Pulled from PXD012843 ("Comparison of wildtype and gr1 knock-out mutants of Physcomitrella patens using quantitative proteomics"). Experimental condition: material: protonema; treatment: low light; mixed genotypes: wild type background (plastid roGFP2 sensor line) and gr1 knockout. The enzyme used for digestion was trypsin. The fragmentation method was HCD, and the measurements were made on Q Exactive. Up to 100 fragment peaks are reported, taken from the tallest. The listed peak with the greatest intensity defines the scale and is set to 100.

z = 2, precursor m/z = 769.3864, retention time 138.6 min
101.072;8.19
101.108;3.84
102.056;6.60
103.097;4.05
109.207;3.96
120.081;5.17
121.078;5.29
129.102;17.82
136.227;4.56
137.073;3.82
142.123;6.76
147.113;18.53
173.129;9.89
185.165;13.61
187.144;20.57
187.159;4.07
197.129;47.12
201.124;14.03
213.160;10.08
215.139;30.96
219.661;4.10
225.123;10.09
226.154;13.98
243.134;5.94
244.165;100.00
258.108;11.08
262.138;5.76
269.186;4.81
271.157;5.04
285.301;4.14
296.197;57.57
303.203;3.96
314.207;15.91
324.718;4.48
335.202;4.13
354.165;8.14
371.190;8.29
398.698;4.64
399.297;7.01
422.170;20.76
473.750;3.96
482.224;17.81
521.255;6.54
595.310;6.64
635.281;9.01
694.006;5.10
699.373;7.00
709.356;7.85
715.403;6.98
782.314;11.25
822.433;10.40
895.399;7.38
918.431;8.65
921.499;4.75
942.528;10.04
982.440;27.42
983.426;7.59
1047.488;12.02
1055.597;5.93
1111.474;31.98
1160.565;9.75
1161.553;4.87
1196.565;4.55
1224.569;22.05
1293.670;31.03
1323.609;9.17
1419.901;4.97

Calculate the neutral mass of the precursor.
1536.758 Da, obtained as 2 × (m/z − 1.00728).

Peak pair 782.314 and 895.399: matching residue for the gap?
Gap of 113.085 observed, consistent with residue mass 113.084 for leucine or isoleucine (L/I).

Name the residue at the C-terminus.
K (lysine).

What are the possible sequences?
ITVIESLM[Oxidation]NVC[Carbamidomethyl]DK
Probability: 99%

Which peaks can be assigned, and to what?
m/z 101.108: immonium K
m/z 102.056: immonium E
m/z 129.102: y1-H2O
m/z 147.113: y1
m/z 173.129: int. TV-CO
m/z 185.165: int. VI-CO
m/z 187.144: a2
m/z 197.129: b2-H2O
m/z 201.124: int. TV
m/z 213.160: int. VI
m/z 215.139: b2
m/z 225.123: int. IE-H2O
m/z 243.134: int. IE
m/z 262.138: y2
m/z 296.197: b3-H2O
m/z 314.207: b3
m/z 422.170: y3
m/z 635.281: y5
m/z 782.314: y6
m/z 895.399: y7
m/z 918.431: y8-CH4SO
m/z 982.440: y8
m/z 1111.474: y9
m/z 1160.565: y10-CH4SO
m/z 1224.569: y10